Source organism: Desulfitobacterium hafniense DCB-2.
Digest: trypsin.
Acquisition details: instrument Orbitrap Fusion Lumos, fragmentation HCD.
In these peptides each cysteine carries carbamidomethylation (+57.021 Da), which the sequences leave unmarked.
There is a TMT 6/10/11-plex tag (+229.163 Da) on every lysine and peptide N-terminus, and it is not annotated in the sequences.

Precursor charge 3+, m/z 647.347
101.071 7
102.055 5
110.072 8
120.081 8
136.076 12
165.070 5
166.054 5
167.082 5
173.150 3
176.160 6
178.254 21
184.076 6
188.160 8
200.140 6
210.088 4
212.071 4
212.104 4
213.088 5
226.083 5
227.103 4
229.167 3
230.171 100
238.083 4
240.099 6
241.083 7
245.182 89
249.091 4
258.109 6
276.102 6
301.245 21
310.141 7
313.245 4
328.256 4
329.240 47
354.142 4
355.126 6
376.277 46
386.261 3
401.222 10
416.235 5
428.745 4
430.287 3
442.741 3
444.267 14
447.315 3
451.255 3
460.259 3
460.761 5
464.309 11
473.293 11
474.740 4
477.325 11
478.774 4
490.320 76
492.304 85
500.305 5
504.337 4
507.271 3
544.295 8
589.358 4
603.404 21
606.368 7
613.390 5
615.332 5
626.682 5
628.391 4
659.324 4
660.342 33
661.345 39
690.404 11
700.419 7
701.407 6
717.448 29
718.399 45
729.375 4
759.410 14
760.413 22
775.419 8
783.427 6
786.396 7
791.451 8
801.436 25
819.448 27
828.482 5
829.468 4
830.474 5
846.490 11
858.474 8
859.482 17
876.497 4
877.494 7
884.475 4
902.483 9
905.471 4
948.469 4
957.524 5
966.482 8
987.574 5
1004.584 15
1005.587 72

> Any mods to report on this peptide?
Yes; oxidation on M6.

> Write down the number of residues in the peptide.
Residues: 12.

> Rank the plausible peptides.
VYPETM(+15.99)QENINK - almost certain

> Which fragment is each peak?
{"immonium Q": 101.071, "immonium E": 102.055, "immonium Y": 136.076, "tag ion": 230.171, "a1": 301.245, "b1": 329.240, "y1": 376.277, "a2": 464.309, "y2-NH3": 473.293, "y6-H2O 2+": 478.774, "y2": 490.320, "b2": 492.304, "b3": 589.358, "y3": 603.404, "a4": 690.404, "y4-NH3": 700.419, "y4": 717.448, "b4": 718.399, "a5": 791.451, "b5-H2O": 801.436, "b5": 819.448, "y5-H2O": 828.482, "y5-NH3": 829.468, "y5": 846.490, "b6-CH4SO": 902.483, "b6-H2O": 948.469, "y6-NH3": 957.524, "b6": 966.482}

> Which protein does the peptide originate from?
Adenylosuccinate lyase (Dhaf_1473, B8FP00), residues 336 to 347.

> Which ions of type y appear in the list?
y1, y2, y3, y4 and y5.

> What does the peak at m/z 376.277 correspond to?
The m/z 376.277 peak is y1, meaning the last residue (K), charge 1+.

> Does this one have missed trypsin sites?
There are none.